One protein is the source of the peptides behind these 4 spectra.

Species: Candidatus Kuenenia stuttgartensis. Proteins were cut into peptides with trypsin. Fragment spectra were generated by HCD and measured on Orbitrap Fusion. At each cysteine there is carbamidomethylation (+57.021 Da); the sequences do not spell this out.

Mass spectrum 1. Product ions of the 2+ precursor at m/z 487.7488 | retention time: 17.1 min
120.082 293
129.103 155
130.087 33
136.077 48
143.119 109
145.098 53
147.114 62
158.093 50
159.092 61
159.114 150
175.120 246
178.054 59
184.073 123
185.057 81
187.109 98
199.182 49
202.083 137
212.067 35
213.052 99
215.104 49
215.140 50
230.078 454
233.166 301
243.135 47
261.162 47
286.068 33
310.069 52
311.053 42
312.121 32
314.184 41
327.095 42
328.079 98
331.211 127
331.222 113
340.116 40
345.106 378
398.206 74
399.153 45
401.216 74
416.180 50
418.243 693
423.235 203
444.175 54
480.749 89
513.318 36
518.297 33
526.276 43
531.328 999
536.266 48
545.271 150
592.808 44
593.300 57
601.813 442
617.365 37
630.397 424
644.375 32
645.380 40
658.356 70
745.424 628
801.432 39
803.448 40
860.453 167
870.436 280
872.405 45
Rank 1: NDDVISGVR
Posterior probability: 99%
Other possibilities: none
Annotation: y(5) 531.328; y(4) 418.243; y(7) 745.424; b(2) 230.078; y(6) 630.397; b(3) 345.106; y(1) 175.120; y(8) 860.453; a(2) 202.083; y(3) 331.211; b(2)-NH3 213.052; b(3)-NH3 328.079; internal DV-CO 187.109; y(4)-NH3 401.216; b(4) 444.175; y(1)-NH3 158.093; a(4) 416.180; internal DV 215.104; b(3)-H2O 327.095; y(3)-NH3 314.184; y(5)-H2O 513.318; b(2)-H2O 212.067

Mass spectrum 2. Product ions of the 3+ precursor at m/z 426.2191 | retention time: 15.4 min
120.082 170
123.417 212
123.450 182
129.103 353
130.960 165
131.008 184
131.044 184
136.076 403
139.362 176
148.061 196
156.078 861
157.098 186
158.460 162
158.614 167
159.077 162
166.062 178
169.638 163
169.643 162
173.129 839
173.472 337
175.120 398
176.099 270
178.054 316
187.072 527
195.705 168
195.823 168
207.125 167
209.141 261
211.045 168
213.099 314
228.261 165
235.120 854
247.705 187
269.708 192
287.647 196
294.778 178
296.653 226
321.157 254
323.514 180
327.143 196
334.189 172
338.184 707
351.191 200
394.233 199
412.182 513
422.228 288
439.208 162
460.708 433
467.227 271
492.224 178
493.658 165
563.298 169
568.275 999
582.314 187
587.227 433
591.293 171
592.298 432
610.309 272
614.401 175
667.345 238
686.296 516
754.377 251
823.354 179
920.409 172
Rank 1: RHGATSVTEYR
Posterior probability: 99%
Other possibilities: none
Annotation: y(4) 568.275; y(2) 338.184; b(6)-H2O 592.298; Y immonium 136.076; y(1) 175.120; b(4) 422.228; b(6) 610.309; y(3) 467.227; b(3)²⁺ 176.099; y(2)-NH3 321.157; y(6) 754.377; y(5) 667.345; b(6)-H2O²⁺ 296.653; b(3) 351.191; a(4) 394.233; a(6) 582.314

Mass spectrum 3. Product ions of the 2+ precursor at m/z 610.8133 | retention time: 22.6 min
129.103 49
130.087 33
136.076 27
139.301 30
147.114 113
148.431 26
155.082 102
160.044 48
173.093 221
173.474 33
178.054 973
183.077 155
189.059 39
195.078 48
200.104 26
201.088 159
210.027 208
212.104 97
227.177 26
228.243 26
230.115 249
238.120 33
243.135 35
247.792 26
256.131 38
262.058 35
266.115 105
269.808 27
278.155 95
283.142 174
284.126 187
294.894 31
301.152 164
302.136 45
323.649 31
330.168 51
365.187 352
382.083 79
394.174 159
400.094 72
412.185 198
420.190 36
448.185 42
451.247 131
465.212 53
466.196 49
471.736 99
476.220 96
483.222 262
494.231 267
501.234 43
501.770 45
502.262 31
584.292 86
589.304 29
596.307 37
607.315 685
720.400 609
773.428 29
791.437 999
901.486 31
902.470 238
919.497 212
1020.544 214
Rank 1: EATQAILESMK
Posterior probability: 99%
Other possibilities: none
Annotation: y(7) 791.437; y(5) 607.315; y(6) 720.400; y(3) 365.187; y(4) 494.231; b(5)-H2O 483.222; internal TQ 230.115; y(8)-NH3 902.470; a(2) 173.093; y(9) 1020.544; y(8) 919.497; b(4)-H2O 412.185; b(3)-H2O 284.126; internal ATQ-H2O 283.142; internal ATQ 301.152; b(2) 201.088; b(2)-H2O 183.077; y(8)-H2O²⁺ 451.247; y(1) 147.114; internal TQ-H2O 212.104; y(4)-H2O 476.220; y(2) 278.155; internal LES 330.168; y(1)-H2O 129.103; b(3) 302.136; y(9)-H2O²⁺ 501.770; b(5) 501.234; b(6)-H2O 596.307; internal LE 243.135; y(1)-NH3 130.087; y(9)-NH3²⁺ 502.262; y(8)-H2O 901.486; y(5)-H2O 589.304; y(7)-H2O 773.428; internal QA 200.104; internal IL 227.177

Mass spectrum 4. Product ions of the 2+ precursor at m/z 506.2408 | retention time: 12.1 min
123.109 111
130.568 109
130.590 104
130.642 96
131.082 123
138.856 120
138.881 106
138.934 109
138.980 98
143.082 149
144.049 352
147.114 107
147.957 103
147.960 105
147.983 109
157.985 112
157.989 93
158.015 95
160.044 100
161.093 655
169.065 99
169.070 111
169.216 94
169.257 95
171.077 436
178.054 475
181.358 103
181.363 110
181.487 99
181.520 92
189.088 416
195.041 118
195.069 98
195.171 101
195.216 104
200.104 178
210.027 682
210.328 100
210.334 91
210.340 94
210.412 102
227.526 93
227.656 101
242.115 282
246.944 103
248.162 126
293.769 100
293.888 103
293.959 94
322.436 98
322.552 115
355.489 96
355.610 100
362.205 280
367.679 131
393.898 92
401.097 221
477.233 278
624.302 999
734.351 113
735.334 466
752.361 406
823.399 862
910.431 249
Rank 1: TSAQFDNTK
Posterior probability: 99%
Other possibilities: none
Annotation: y(5) 624.302; y(7) 823.399; a(2) 161.093; y(6)-NH3 735.334; b(2)-H2O 171.077; b(2) 189.088; y(6) 752.361; b(3)-H2O 242.115; y(3) 362.205; y(4) 477.233; y(8) 910.431; internal AQ 200.104; y(6)-H2O²⁺ 367.679; y(2) 248.162; y(6)-H2O 734.351; y(1) 147.114

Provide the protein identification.
Glutamate--tRNA ligase (gltX, Q1PYI5, Kuenenia stuttgartiensis).

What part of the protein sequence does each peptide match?
NDDVISGVR (15-23), EATQAILESMK (71-81), RHGATSVTEYR (226-236), TSAQFDNTK (280-288).

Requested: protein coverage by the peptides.
Covered residues: 40/462 (9%).